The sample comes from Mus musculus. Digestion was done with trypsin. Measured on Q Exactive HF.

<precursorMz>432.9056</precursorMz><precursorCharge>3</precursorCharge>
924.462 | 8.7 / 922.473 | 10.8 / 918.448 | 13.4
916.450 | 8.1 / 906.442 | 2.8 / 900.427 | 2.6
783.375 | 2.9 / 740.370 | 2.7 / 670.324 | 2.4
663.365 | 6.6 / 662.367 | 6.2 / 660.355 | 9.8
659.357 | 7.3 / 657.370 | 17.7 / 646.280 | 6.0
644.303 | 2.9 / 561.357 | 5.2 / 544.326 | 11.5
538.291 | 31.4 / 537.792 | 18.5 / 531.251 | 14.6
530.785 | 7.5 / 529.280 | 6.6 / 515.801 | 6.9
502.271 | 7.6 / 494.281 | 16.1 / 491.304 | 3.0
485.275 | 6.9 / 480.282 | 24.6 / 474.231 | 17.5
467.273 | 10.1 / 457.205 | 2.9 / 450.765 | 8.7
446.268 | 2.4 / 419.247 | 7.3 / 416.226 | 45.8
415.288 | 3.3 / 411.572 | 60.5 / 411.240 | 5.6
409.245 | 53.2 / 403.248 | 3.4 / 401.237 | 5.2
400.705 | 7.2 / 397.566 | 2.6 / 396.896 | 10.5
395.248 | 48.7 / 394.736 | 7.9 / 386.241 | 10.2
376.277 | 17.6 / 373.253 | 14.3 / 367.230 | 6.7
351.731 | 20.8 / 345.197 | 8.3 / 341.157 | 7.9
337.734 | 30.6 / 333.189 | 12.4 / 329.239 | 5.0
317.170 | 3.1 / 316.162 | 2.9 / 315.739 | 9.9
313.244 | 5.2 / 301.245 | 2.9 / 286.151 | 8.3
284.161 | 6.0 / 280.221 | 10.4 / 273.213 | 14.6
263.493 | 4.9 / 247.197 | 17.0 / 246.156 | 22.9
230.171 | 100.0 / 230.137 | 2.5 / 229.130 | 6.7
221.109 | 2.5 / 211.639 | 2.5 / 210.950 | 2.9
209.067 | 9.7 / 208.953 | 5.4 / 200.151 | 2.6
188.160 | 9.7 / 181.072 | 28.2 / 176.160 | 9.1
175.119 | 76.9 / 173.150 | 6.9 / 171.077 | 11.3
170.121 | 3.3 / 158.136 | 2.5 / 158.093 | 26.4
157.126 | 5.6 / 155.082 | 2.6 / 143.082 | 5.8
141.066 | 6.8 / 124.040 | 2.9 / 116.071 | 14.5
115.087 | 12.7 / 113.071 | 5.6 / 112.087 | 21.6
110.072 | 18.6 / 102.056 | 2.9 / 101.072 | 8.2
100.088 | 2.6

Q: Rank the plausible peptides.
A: [TMT6plex]-K[TMT6plex]DDM[Oxidation]SAR
Certainty: 95%
Could also be: -

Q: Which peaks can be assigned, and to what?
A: imm. R-NH3 at 112.087; y1-NH3 at 158.093; y1 at 175.119; y2-NH3 at 229.130; intact tag at 230.171; y2 at 246.156; y3-NH3 at 316.162; y3 at 333.189; b2++ at 351.731; b3++ at 409.245; precursor-CH4SO+++ at 411.572; y4-CH4SO at 416.226; y5-CH4SO at 531.251; y6-CH4SO at 646.280

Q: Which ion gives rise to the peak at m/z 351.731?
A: The ion observed at m/z 351.731 is b2++. It represents the first 2 residues (KD), charge 2+.